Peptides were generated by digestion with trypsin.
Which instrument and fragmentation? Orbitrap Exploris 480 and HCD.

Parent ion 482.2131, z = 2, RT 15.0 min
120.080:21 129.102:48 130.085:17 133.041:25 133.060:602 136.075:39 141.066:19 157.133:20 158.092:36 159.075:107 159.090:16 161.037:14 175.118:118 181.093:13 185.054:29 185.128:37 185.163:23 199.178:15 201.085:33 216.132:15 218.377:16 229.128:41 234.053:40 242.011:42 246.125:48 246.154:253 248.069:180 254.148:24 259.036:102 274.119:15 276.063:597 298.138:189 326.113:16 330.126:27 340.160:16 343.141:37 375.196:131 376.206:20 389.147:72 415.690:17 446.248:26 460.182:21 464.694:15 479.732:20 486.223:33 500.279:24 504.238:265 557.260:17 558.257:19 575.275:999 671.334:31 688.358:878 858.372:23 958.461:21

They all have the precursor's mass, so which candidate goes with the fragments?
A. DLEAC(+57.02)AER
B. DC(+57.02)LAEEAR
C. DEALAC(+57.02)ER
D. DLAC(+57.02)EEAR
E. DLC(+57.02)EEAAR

B, that is, DC(+57.02)LAEEAR. The number of matched b and y ions is 2 for A, 9 for B, 1 for C, 5 for D and 4 for E.

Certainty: secure
Peak annotations: 575.275 [y5+], 688.358 [y6+], 276.063 [b2+], 504.238 [y4+], 246.154 [y2+], 248.069 [a2+], 375.196 [y3+], 175.118 [y1+], 389.147 [b3+], 246.125 [C(+57.02)L-CO internal], 229.128 [y2-NH3+], 185.128 [LA internal], 158.092 [y1-NH3+], 486.223 [y4-H2O+], 201.085 [AE internal], 671.334 [y6-NH3+], 330.126 [AEE internal], 133.041 [immonium C(cam)], 460.182 [b4+], 157.133 [LA-CO internal], 415.690 [y7-H2O++], 557.260 [y5-H2O+], 274.119 [C(+57.02)L internal]